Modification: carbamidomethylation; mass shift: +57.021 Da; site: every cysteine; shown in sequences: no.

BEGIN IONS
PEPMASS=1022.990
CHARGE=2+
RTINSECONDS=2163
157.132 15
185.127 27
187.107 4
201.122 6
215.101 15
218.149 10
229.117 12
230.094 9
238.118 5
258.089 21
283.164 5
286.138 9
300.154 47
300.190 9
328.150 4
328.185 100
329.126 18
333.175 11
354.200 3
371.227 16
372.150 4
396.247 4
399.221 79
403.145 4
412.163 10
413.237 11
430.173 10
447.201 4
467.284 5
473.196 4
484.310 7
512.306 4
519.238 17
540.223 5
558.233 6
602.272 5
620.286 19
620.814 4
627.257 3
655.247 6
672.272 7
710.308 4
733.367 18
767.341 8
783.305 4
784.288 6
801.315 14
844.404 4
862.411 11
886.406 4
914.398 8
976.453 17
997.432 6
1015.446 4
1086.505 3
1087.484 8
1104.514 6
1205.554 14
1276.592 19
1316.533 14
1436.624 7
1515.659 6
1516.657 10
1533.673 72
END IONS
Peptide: VDIAIPCATQNELTGEDAK (confidence 0.99)
Chemical formula: C85H141N23O33S
Backbone bonds with an ion: 15 of 18
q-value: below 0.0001
Source protein: Glutamate dehydrogenase (Fjoh_0708, A5FM33)
Location: 314-332
Organism: Flavobacterium johnsoniae
Peak labels:
157.132,int IA-CO
185.127,int IA
187.107,a2
201.122,y2-NH3
215.101,b2
218.149,y2
229.117,int DI
230.094,int PC-CO
258.089,int PC
300.154,int DIA
300.190,a3
328.185,b3
329.126,int PCA
333.175,y3
371.227,a4
372.150,int QNE
399.221,b4
403.145,int TGED
413.237,int DIAI
430.173,int PCAT
473.196,int TQNE
484.310,a5
512.306,b5
519.238,y5
558.233,int PCATQ
602.272,y6-H2O
620.286,y6
672.272,int PCATQN
710.308,y13-NH3²⁺
733.367,y7
767.341,y14²⁺
844.404,y8-H2O
862.411,y8
976.453,y9
1086.505,y10-H2O
1087.484,y10-NH3
1104.514,y10
1205.554,y11
1276.592,y12
1436.624,y13
1515.659,y14-H2O
1516.657,y14-NH3
1533.673,y14

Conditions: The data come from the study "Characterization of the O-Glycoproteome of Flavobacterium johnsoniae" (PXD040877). The sample was obtained from Flavobacterium johnsoniae UW101. Experimental condition: strain: UW101; material: soluble fraction; extract: SDS-PAGE gel bands, trypsin digest. The protease used was trypsin. Measured on Orbitrap Fusion Lumos.